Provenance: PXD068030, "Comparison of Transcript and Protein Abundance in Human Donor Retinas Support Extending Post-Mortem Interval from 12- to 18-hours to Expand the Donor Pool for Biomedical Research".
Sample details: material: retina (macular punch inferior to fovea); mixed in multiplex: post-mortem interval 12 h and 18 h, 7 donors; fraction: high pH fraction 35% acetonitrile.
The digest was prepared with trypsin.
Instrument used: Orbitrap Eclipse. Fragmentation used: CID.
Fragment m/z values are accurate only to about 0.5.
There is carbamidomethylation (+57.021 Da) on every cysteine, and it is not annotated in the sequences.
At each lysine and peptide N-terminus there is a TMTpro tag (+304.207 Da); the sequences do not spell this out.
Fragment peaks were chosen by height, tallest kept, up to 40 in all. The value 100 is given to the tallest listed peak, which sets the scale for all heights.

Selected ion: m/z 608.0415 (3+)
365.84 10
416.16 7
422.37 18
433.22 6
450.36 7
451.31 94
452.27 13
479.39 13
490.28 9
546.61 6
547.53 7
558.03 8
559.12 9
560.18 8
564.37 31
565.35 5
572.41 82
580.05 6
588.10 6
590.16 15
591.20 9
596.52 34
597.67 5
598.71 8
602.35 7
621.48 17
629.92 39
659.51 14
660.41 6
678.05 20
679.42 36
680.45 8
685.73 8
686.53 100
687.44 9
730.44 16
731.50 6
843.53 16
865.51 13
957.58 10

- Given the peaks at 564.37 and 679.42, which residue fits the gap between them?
  They sit 115.05 apart, and that matches aspartate (D) (residue mass 115.03).

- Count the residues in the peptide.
  Length: 11 residues.

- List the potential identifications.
  ALAVALNWDIK (prob. 0.99)

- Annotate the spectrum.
  y1 = 451.31 | y2 = 564.37 | y3 = 679.42 | y4 = 865.51 | y5++ = 490.28 | b4 = 659.51 | b5 = 730.44 | b5++ = 365.84 | b6 = 843.53 | b6++ = 422.37 | b7 = 957.58 | b7++ = 479.39 | b8++ = 572.41 | b9++ = 629.92 | b10++ = 686.53 | y1 iso1 = 452.27 | y2 iso1 = 565.35 | b4 iso1 = 660.41 | y3 iso1 = 680.45 | b5 iso1 = 731.50

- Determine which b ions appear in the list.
  b4, b5, b6, b7, b8, b9 and b10.